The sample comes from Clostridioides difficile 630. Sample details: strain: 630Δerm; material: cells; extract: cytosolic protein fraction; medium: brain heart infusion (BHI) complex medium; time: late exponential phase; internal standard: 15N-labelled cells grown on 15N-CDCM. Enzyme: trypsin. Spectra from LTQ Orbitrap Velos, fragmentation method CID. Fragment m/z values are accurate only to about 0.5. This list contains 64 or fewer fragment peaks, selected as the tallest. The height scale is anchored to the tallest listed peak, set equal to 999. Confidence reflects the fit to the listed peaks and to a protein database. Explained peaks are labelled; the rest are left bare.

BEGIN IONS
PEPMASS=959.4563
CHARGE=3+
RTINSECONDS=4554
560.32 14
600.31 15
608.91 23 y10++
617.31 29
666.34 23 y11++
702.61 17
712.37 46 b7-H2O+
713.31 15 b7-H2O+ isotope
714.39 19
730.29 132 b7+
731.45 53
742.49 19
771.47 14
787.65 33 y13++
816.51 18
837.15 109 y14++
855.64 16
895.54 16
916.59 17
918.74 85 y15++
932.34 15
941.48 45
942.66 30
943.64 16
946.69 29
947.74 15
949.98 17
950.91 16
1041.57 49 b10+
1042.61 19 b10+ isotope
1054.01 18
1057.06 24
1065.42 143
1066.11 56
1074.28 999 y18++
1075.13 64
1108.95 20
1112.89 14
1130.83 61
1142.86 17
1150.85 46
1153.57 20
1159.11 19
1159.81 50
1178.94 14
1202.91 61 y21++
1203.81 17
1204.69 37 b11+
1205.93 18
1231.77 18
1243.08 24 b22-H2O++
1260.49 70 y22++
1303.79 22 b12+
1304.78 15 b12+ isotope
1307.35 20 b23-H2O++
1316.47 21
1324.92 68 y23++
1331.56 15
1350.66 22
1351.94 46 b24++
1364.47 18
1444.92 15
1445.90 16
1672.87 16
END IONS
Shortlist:
- DIEDSGIPTLYVEIDQQTQNNEQAR, 0.99
Mods: none
Chemical formula: C120H190N34O48
Mass error: -0.0 ppm
Share of listed intensity explained: 62%
Backbone bonds with an ion: 10 of 24
Protein: (R)-2-hydroxyisocaproyl-CoA dehydratase beta subunit (hadC, Q5U923)
Location: 338-362
Taxon: Clostridioides difficile
Precursor neutral mass: 2875.347 Da
Residues the ladder does not order: D1-I2, S5-I7, P8-L10, E13-I14, Q16-A24